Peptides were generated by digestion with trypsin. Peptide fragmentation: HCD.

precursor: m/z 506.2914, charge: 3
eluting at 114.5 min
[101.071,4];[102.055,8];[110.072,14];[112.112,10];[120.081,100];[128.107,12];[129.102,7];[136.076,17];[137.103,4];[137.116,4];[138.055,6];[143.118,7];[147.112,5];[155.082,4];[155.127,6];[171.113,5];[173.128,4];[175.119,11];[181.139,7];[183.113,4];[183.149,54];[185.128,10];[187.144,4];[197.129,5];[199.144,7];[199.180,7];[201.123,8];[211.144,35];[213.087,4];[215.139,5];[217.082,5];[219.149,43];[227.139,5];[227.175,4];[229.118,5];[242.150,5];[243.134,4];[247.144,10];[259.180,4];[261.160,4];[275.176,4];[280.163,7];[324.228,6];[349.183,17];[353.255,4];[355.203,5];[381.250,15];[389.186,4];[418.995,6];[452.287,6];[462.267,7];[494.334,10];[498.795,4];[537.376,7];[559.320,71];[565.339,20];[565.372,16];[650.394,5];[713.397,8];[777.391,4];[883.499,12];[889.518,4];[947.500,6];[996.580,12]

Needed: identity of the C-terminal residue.
That is arginine (R).

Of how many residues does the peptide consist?
Number of residues: 14.

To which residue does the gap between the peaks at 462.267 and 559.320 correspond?
With a residue mass of 97.053, proline (P) matches the gap of 97.053.

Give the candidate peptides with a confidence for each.
  FVPIIGIAM(+15.99)PLSSR: 99%

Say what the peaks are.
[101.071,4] [?];[102.055,8] [?];[110.072,14] [?];[112.112,10] [?];[120.081,100] [Imm-F];[128.107,12] [?];[129.102,7] [?];[136.076,17] [?];[137.103,4] [?];[137.116,4] [?];[138.055,6] [?];[143.118,7] [?];[147.112,5] [?];[155.082,4] [?];[155.127,6] [?];[171.113,5] [?];[173.128,4] [?];[175.119,11] [y(1)];[181.139,7] [?];[183.113,4] [?];[183.149,54] [?];[185.128,10] [?];[187.144,4] [?];[197.129,5] [?];[199.144,7] [?];[199.180,7] [?];[201.123,8] [?];[211.144,35] [?];[213.087,4] [?];[215.139,5] [?];[217.082,5] [?];[219.149,43] [a(2)];[227.139,5] [?];[227.175,4] [?];[229.118,5] [?];[242.150,5] [int(GIA)];[243.134,4] [?];[247.144,10] [b(2)];[259.180,4] [?];[261.160,4] [?];[275.176,4] [?];[280.163,7] [y(5)++];[324.228,6] [int(PII)];[349.183,17] [y(3)];[353.255,4] [?];[355.203,5] [?];[381.250,15] [int(PIIG)];[389.186,4] [int(GIAM(+15.99))];[418.995,6] [?];[452.287,6] [?];[462.267,7] [y(4)];[494.334,10] [int(PIIGI)];[498.795,4] [?];[537.376,7] [?];[559.320,71] [y(5)];[565.339,20] [?];[565.372,16] [int(PIIGIA)];[650.394,5] [?];[713.397,8] [y(7)-CH4SO];[777.391,4] [y(7)];[883.499,12] [y(9)-CH4SO];[889.518,4] [?];[947.500,6] [y(9)];[996.580,12] [y(10)-CH4SO]

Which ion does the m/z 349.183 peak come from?
Ion: y(3). m/z: 349.183. Corresponds to the last 3 residues (SSR), charge 1+.

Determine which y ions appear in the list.
y1, y3, y4, y5, y7 and y9.

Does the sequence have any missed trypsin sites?
No site was missed.

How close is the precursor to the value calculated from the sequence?
The calculated m/z comes out at 506.2901, for an error of +2.7 ppm.